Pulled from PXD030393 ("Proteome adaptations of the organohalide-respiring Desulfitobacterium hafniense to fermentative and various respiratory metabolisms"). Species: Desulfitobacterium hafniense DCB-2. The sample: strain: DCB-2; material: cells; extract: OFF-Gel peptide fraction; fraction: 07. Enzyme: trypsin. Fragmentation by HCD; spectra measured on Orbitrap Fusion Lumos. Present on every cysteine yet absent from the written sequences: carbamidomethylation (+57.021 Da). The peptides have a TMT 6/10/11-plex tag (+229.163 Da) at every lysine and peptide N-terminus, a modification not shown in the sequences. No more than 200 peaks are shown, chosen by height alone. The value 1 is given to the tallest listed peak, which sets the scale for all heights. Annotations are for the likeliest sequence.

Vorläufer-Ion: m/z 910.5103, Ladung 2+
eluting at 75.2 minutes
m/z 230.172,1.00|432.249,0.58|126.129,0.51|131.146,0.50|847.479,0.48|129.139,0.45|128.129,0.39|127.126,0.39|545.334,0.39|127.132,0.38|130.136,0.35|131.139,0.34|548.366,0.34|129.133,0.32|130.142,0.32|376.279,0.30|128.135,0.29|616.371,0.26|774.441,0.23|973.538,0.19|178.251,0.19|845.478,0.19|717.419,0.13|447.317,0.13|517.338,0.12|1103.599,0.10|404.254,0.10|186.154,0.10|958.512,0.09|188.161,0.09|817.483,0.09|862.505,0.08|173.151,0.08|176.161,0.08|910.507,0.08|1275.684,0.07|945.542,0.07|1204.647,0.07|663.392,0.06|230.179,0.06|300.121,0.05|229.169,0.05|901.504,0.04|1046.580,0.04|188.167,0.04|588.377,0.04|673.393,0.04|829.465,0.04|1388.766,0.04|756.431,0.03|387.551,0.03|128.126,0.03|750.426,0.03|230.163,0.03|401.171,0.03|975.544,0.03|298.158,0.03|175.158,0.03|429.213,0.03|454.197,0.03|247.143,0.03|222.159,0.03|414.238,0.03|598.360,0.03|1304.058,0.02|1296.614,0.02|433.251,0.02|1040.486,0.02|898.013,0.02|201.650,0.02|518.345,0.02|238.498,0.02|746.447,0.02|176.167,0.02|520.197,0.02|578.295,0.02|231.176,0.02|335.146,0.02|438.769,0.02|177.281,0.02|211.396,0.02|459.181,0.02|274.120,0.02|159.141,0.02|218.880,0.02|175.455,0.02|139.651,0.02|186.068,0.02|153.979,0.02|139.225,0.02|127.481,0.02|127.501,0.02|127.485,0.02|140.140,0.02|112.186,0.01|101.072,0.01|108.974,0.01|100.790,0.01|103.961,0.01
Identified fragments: 101.072 Q immonium, 126.129 reporter ion, 127.126 reporter ion, 127.132 reporter ion, 128.126 reporter ion, 128.129 reporter ion, 128.135 reporter ion, 129.133 reporter ion, 129.139 reporter ion, 130.136 reporter ion, 130.142 reporter ion, 131.139 reporter ion, 131.146 reporter ion, 230.172 intact tag, 231.176 intact tag M+1, 300.121 int PSD, 376.279 y1+, 401.171 int PSDT, 404.254 a1+, 432.249 b1+, 433.251 b1+ M+1, 447.317 y2+, 517.338 a2+, 518.345 a2+ M+1, 545.334 b2+, 548.366 y3+, 588.377 a3+, 598.360 b3-H2O+, 616.371 b3+, 663.392 y4+, 717.419 b4+, 746.447 a5+, 750.426 y5+, 756.431 b5-H2O+, 774.441 b5+, 817.483 a6+, 829.465 y6-H2O+, 845.478 b6+, 847.479 y6+, 901.504 precursor-H2O++, 910.507 precursor++, 945.542 a7+, 958.512 y7-NH3+, 973.538 b7+, 975.544 y7+, 1046.580 y8+, 1103.599 y9+, 1204.647 y10+, 1275.684 y11+, 1388.766 y12+
Best candidate: W(ox)LATGAQPSDTAK (confidence 0.90)
Modified residues: oxidation on W1
Precursor error: +9.8 ppm
Explained intensity: 86%
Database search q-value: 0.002
From protein: Small ribosomal subunit protein bS16 (rpsP, B8FRL6)
Taxon: Desulfitobacterium hafniense
Observed mass: 1819.006 Da
Residues the ladder does not order: none